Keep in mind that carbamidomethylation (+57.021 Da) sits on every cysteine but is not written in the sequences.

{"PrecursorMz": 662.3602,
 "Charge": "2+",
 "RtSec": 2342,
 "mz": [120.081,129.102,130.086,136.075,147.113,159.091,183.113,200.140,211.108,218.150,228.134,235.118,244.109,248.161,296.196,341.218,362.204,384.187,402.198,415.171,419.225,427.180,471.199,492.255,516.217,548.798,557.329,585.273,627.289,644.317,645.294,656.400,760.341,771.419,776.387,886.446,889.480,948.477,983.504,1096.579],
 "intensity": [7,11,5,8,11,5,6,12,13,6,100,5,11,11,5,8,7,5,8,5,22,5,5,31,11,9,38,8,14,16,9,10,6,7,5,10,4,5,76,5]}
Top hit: LNLPDDVPIEAK
Reliability: 0.99
Calculated monoisotopic mass: 1322.7082 Da | Share of listed intensity explained: 65%
What each peak is:
y1 +K	147.113
y2 +A	218.150
y5 +PIE	557.329
y6 +V	656.400
y7 +D	771.419
y8 +D	886.446
y9 +P	983.504
y9 2+	492.255
y10 +L	1096.579
y10 2+	548.798
b2 +LN	228.134
b3 +L	341.218
y1-H2O	129.102
y1-NH3	130.086
b2-NH3	211.108
a2	200.140
internal PDDV	427.180

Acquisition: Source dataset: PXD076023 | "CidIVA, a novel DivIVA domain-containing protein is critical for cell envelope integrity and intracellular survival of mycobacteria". Experimental condition: organism: Mycobacterium smegmatis; material: cell lysate immunoprecipitate; treatment: anti-FLAG pull-down; time: 12 h growth. For digestion, trypsin was used. The peptide ions were fragmented by HCD; the mass spectrometer was orbitrap.